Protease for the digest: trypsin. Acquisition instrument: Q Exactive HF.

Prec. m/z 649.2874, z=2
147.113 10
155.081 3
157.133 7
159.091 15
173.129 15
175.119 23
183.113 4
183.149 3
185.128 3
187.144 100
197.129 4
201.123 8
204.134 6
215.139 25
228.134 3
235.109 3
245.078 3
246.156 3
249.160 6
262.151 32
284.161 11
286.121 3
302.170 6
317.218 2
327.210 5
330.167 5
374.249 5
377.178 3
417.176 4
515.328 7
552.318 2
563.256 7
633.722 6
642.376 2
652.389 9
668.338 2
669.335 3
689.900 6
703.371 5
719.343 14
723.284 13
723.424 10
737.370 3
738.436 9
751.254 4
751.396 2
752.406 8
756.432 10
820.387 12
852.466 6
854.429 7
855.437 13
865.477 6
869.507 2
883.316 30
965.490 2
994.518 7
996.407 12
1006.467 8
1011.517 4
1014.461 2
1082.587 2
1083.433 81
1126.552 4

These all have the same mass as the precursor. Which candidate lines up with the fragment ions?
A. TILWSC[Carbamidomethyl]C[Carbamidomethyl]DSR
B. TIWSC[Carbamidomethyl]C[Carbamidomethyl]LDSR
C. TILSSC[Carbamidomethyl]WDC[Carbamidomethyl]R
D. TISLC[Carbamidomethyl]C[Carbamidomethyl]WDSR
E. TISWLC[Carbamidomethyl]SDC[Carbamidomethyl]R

D fits best. Matches among the b and y ions: 5 for A, 5 for B, 4 for C, 10 for D and 5 for E.

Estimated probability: 0.99
Labelled peaks: 175.119 y1 | 262.151 y2 | 377.178 y3 | 563.256 y4 | 723.284 y5 | 883.316 y6 | 996.407 y7 | 1083.433 y8 | 215.139 b2 | 302.170 b3 | 197.129 b2-H2O | 284.161 b3-H2O | 187.144 a2 | 173.129 internal IS-CO | 183.113 internal IS-H2O | 201.123 internal IS | 159.091 immonium W